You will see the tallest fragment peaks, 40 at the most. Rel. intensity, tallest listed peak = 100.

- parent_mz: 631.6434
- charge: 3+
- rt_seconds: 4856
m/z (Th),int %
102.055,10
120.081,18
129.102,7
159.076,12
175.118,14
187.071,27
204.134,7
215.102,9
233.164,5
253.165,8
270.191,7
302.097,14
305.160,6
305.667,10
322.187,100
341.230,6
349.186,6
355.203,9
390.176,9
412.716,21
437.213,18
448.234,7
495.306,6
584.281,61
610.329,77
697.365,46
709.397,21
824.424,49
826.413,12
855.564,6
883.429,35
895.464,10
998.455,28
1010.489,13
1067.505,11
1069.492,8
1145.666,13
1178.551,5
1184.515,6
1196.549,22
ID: LRAPGDVDADGEIFDFR (prob. 99%)
Modifications: none | Theoretical neutral mass: 1891.9064 Da | Explained intensity: 94% | Bond coverage: 14 of 16 | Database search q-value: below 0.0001 | Precursor neutral mass: 1891.908 Da
Assignments: 322.187 (y2+) | 610.329 (b6+) | 584.281 (y4+) | 824.424 (b8+) | 697.365 (y5+) | 883.429 (y7+) | 998.455 (y8+) | 187.071 (int DA) | 1196.549 (b12+) | 709.397 (b7+) | 412.716 (b8++) | 120.081 (immonium F) | 437.213 (y3+) | 302.097 (int DAD) | 175.118 (y1+) | 1010.489 (b10+) | 159.076 (int DA-CO) | 826.413 (y6+) | 1067.505 (b11+) | 895.464 (b9+) | 102.055 (immonium E) | 305.667 (b6++) | 215.102 (int DV) | 355.203 (b7++) | 253.165 (b2-NH3+) | 1069.492 (y9+) | 448.234 (b9++) | 270.191 (b2+) | 1184.515 (y10+) | 495.306 (b5+) | 341.230 (b3+) | 349.186 (y5++) | 305.160 (y2-NH3+) | 1178.551 (b12-H2O+)

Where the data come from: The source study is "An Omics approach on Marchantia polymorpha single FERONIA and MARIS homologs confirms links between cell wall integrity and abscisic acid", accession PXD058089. Source organism: Marchantia polymorpha. The peptides come from proteins digested with trypsin. MS/MS on Q Exactive Plus, fragmentation by HCD.